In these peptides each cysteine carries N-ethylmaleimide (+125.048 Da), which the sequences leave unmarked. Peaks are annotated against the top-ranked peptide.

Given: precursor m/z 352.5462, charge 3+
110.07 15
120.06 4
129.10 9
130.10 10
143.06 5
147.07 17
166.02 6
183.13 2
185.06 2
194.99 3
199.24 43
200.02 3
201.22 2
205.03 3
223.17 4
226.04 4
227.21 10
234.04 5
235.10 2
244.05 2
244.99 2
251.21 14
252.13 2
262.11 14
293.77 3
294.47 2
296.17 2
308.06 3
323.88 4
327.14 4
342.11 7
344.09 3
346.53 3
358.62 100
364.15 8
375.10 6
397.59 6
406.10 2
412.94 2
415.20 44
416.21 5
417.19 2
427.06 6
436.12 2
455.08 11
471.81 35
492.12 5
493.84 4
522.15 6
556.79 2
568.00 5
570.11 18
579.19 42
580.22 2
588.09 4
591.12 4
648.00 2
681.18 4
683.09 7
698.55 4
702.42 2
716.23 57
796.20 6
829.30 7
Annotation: {"y1 +K": 147.07, "y2 +D": 262.11, "y3 +I": 375.10, "y4 +F": 522.15, "y5 +G": 579.19, "y6 +H": 716.23, "y6^2": 358.62, "y7 +I": 829.30, "y7^2": 415.20, "y8^2 +I": 471.81, "b2 +II": 227.21, "b8^2": 455.08, "y1-H2O": 129.10, "y2-H2O": 244.05, "imm(H)": 110.07, "imm(F)": 120.06, "y5 iso1": 580.22}
Assignment: IIIHGFIDK [firm]
Mods: none | Chemical formula: C51H82N12O12 | Precursor error: -0.7 ppm | Share of listed intensity explained: 61% | Bond coverage: 8 of 8 | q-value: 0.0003 | Residues whose order the peaks leave open: none

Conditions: Protein cleavage by trypsin. Setup: Orbitrap Fusion Lumos, HCD. Expect fragment mass errors of up to 0.5 m/z.